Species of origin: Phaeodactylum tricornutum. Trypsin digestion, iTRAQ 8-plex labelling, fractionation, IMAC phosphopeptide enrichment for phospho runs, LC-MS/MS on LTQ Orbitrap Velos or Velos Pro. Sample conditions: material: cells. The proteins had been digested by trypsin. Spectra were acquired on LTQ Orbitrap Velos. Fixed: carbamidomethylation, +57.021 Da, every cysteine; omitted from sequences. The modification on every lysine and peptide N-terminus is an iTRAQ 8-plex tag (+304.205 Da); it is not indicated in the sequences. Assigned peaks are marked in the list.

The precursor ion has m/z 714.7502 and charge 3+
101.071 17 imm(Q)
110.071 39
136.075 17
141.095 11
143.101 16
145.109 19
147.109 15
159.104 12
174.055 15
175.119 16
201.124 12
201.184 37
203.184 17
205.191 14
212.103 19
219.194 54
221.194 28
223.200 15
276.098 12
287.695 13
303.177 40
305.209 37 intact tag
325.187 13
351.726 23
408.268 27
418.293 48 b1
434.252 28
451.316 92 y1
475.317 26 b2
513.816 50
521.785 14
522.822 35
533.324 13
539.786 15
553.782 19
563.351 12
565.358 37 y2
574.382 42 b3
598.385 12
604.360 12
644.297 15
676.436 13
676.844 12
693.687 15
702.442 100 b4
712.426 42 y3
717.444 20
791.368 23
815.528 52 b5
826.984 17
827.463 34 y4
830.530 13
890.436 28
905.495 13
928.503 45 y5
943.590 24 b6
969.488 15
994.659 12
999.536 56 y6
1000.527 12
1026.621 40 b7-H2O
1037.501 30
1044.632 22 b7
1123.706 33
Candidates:
#1 LGVQLQTVATDFNK	99%
Mods: only the fixed ones
Precursor error: -0.8 ppm
Protein: Proteasome subunit beta (PHATRDRAFT_30003, B7G8Z3)
Organism: Phaeodactylum tricornutum
Neutral mass: 2141.229 Da
Order not shown by the fragments: none